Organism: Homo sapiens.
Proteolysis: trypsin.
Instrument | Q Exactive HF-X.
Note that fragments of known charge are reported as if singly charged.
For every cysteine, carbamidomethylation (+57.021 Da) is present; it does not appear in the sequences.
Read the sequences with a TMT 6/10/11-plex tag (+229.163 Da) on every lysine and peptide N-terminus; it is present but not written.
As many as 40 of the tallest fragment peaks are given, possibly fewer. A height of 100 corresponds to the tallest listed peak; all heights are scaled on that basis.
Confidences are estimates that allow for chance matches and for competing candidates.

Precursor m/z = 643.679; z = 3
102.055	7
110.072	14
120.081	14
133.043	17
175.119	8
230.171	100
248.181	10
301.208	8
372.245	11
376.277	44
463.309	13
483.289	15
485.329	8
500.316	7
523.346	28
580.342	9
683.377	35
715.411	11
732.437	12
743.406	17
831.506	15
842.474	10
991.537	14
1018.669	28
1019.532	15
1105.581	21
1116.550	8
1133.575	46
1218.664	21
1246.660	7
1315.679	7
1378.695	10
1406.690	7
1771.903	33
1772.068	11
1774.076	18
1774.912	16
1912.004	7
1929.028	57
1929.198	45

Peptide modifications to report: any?
No, nothing to report.

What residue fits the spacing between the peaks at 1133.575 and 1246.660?
Observed 113.085, residue mass 113.084, matched to leucine or isoleucine (L/I).

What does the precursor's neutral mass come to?
The neutral mass is 1928.015 Da, from (m/z − 1.00728) × 3.

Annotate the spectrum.
immonium F at 120.081, immonium C(cam) at 133.043, tag ion at 230.171, y(1) at 376.277, b(2)-NH3 at 483.289, b(2) at 500.316, y(2) at 523.346, b(3)-NH3 at 580.342, y(3) at 683.377, b(4)-NH3 at 743.406, b(5)-NH3 at 842.474, a(6) at 991.537, b(6) at 1019.532, a(7) at 1105.581, b(7)-NH3 at 1116.550, b(7) at 1133.575, a(8) at 1218.664, b(8) at 1246.660, a(9) at 1378.695, b(9) at 1406.690, precursor at 1929.028

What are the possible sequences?
NRPYVCNICFK, 0.99

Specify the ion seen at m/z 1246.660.
For m/z 1246.660, the assignment is b(8): the first 8 residues (NRPYVCNI), charge 1+.

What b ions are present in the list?
b2, b6, b7, b8 and b9.

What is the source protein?
Zinc finger protein 770 (ZNF770, Q6IQ21), residues 24 to 34.

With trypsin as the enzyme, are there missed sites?
No, none.